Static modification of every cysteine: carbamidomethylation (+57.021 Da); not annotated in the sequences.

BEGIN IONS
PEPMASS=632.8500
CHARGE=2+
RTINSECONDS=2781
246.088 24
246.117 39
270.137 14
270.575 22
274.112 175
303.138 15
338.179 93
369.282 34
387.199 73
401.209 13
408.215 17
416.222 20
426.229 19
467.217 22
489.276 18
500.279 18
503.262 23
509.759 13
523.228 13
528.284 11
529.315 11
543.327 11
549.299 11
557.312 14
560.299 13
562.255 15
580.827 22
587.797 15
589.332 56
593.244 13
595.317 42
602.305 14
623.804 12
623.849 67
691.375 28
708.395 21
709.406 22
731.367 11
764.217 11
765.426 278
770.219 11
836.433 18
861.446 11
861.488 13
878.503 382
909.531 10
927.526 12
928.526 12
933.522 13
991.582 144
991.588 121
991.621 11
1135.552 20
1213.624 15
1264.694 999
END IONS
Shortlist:
- SWILGLKEYR (99%)
Modified residues: none
Molecular formula: C60H93N15O15
Monoisotopic mass: 1263.6976 Da
Precursor mass error: -9.6 ppm
Measured neutral mass: 1263.685 Da
Order not shown by the fragments: Y9-R10
Peak assignments:
  246.117 a2
  274.112 b2
  338.179 y2
  387.199 b3
  467.217 y3
  500.279 b4
  557.312 b5
  580.827 y9-NH3²⁺
  589.332 y9²⁺
  595.317 y4
  623.849 precursor-H2O²⁺
  691.375 y5-NH3
  708.395 y5
  765.426 y6
  861.488 y7-NH3
  878.503 y7
  909.531 b8-H2O
  927.526 b8
  928.526 b8 M+1
  991.588 y8
  1264.694 precursor

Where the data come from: enzyme=trypsin.